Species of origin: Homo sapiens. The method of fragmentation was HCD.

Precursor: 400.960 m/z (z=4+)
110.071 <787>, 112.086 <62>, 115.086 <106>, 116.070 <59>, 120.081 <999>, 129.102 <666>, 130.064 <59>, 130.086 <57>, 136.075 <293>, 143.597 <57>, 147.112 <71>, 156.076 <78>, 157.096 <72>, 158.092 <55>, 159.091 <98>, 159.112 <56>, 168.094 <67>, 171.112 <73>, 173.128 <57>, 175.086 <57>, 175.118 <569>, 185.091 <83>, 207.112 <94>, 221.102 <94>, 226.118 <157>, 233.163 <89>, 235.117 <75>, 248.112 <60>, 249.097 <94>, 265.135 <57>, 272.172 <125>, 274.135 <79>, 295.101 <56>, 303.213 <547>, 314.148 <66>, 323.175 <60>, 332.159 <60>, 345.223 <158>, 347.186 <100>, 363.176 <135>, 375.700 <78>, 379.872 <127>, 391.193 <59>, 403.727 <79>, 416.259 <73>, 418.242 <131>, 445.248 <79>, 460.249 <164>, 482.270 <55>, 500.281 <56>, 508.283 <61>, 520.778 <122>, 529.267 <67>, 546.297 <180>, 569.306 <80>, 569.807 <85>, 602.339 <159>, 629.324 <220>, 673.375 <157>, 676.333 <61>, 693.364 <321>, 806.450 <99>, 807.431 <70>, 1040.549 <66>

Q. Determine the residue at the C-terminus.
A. Arginine, written R.

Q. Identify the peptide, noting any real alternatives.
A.
- TPQHPSFLFQDKR, probability 99%

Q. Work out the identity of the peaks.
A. 175.118 = y1, 303.213 = y2, 418.242 = y3, 546.297 = y4, 693.364 = y5, 347.186 = y5^2+, 806.450 = y6, 403.727 = y6^2+, 1040.549 = y8, 520.778 = y8^2+, 569.306 = y9^2+, 379.872 = y9^3+, 375.700 = y12^4+, 158.092 = y1-17, 143.597 = y2-17^2+, 529.267 = y4-17, 676.333 = y5-17, 629.324 = y10-17^2+, 171.112 = a2, 157.096 = internal PS-28, 185.091 = internal PS, 226.118 = internal PQ, 235.117 = internal HP, 314.148 = internal PSF-18, 332.159 = internal PSF, 363.176 = internal PQH, 110.071 = Imm-H, 112.086 = Imm-R-17, 120.081 = Imm-F, 569.807 = y9^2+ M+1